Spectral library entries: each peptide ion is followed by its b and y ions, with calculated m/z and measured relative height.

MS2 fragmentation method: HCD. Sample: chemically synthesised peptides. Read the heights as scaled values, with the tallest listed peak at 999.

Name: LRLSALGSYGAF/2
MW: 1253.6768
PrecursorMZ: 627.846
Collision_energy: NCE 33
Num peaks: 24
166.086 999 y1
237.123 270 y2
270.192 34 b2
294.145 62 y3
327.719 14 b6^2+
356.229 17 b7^2+
383.277 12 b3
399.745 72 b8^2+
457.208 32 y4
470.309 27 b4
481.277 18 b9^2+
509.788 61 b10^2+
541.346 90 b5
544.240 5 y5
545.306 10 b11^2+
601.262 7 y6
654.430 191 b6
711.451 150 b7
714.346 8 y7
798.483 393 b8
961.547 163 b9
1018.568 458 b10
1089.605 256 b11
1141.600 5 y11

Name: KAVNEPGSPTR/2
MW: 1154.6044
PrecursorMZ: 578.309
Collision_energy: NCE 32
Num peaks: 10
175.119 134 y1
200.139 84 b2
299.208 102 b3
542.293 268 b5
614.326 999 y6
696.367 102 b7
743.368 151 y7
857.411 396 y8
956.480 433 y9
1027.517 475 y10

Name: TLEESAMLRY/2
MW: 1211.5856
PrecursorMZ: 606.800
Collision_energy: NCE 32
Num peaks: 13
182.081 72 y1
215.139 362 b2
338.182 62 y2
344.182 77 b3
451.266 88 y3
473.224 15 b4
582.307 143 y4
653.344 150 y5
740.376 398 y6
869.419 475 y7
998.461 999 y8
1031.519 18 b9
1111.545 26 y9

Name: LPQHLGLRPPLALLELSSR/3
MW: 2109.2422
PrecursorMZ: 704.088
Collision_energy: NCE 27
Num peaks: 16
175.119 144 y1
211.144 120 b2
339.203 74 b3
462.267 122 y4
476.262 188 b4
589.346 227 b5
598.356 119 y11^2+
646.367 179 b6
647.393 264 b12^2+
676.406 158 y12^2+
761.459 999 y14^2+
818.001 613 y15^2+
824.998 71 b15^2+
886.531 885 y16^2+
950.560 552 y17^2+
1195.704 93 y11

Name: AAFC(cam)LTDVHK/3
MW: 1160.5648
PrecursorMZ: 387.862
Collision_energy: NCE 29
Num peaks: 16
143.081 441 b2
147.113 267 y1
192.124 101 y3^2+
249.637 20 y4^2+
284.172 717 y2
290.150 76 b3
300.161 30 y5^2+
356.703 27 y6^2+
383.240 467 y3
436.718 359 y7^2+
450.181 23 b4
498.267 322 y4
510.253 87 y8^2+
599.315 999 y5
712.399 926 y6
872.429 559 y7

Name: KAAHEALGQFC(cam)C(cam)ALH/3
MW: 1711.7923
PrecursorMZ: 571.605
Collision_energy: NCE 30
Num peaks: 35
156.077 999 y1
200.139 13 b2
204.621 20 b4^2+
269.143 104 b5^2+
269.161 125 y2
271.176 27 b3
304.661 487 b6^2+
330.633 159 y5^2+
340.198 160 y3
361.203 285 b7^2+
389.714 203 b8^2+
404.167 231 y6^2+
408.235 155 b4
453.743 473 b9^2+
468.197 32 y7^2+
496.707 23 y8^2+
500.229 434 y4
527.277 152 b10^2+
537.278 110 b5
553.250 42 y9^2+
607.293 45 b11^2+
608.315 453 b6
660.259 637 y5
687.308 31 b12^2+
721.399 245 b7
721.819 24 y12^2+
722.827 54 b13^2+
778.421 264 b8
792.856 39 y14^2+
807.328 657 y6
906.479 298 b9
935.386 51 y7
992.408 246 y8
1053.548 49 b10
1105.492 39 y9

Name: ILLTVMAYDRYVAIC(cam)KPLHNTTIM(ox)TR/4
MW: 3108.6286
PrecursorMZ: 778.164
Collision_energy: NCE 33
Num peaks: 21
175.119 236 y1
227.175 999 b2
340.259 94 b3
441.307 66 b4
495.245 238 y8^2+
536.286 64 y4
600.314 450 y10^2+
664.361 152 y11^2+
697.371 165 y17^3+
738.381 94 y6
744.377 106 y12^2+
813.747 235 y20^3+
836.437 298 y14^2+
852.424 326 y7
857.427 538 y21^3+
890.450 326 y22^3+
924.133 716 y23^3+
961.827 740 y24^3+
989.483 336 y8
999.522 160 y25^3+
1199.620 361 y10

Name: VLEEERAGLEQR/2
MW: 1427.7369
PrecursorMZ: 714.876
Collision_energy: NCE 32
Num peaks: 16
175.119 446 y1
213.160 303 b2
303.178 999 y2
342.202 46 b3
415.236 428 y7^2+
432.220 59 y3
479.757 521 y8^2+
544.278 363 y9^2+
600.288 36 b5
602.326 182 y5
608.799 40 y10^2+
673.363 288 y6
756.389 109 b6
997.531 94 b9
1126.574 782 b10
1254.632 151 b11

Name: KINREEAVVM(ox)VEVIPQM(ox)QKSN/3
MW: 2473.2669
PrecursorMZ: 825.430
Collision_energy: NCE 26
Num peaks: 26
133.061 79 y1
220.093 31 y2
348.188 35 y3
421.230 20 b7^2+
424.700 287 y7^2+
470.764 97 b8^2+
476.246 35 y4
481.242 48 y8^2+
520.298 135 b9^2+
593.816 477 b10^2+
623.282 48 y5
643.350 255 b11^2+
707.872 819 b12^2+
757.406 589 b13^2+
770.416 36 b6
813.948 307 b14^2+
841.453 33 b7
848.393 999 y7
940.521 160 b8
961.477 188 y8
1039.589 132 b9
1060.546 102 y9
1173.593 24 y20^2+
1186.625 46 b10
1189.588 55 y10
1288.657 40 y11

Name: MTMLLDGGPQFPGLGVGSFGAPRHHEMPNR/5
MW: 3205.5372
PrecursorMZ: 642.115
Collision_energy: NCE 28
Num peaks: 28
175.119 143 y1
233.095 142 b2
364.136 95 b3
386.215 54 y3
392.182 50 y6^2+
477.220 95 b4
517.255 85 y4
531.588 83 y14^3+
564.611 69 y15^3+
583.618 119 y16^3+
587.288 185 y9^2+
590.304 103 b5
621.313 147 y17^3+
640.320 98 y18^3+
651.318 369 y11^2+
672.671 999 y19^3+
721.694 195 y20^3+
724.852 200 y12^2+
768.368 206 y13^2+
796.879 813 y14^2+
819.374 80 b8
846.413 166 y15^2+
874.924 465 y16^2+
897.437 245 b26^3+
931.466 100 y17^2+
959.976 248 y18^2+
1008.503 180 y19^2+
1044.485 83 b10

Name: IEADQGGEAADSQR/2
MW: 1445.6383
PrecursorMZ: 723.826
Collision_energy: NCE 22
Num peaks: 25
175.119 135 y1
243.134 698 b2
303.178 71 y2
314.171 249 b3
390.210 251 y3
429.198 285 b4
505.237 367 y4
509.731 64 y10^2+
557.257 398 b5
576.274 331 y5
602.763 764 y12^2+
614.278 135 b6
647.311 474 y6
667.284 212 y13^2+
671.299 62 b7
776.353 181 y7
800.342 183 b8
833.375 340 y8
871.379 196 b9
890.396 999 y9
942.416 150 b10
1018.455 227 y10
1057.443 136 b11
1133.482 257 y11
1204.519 515 y12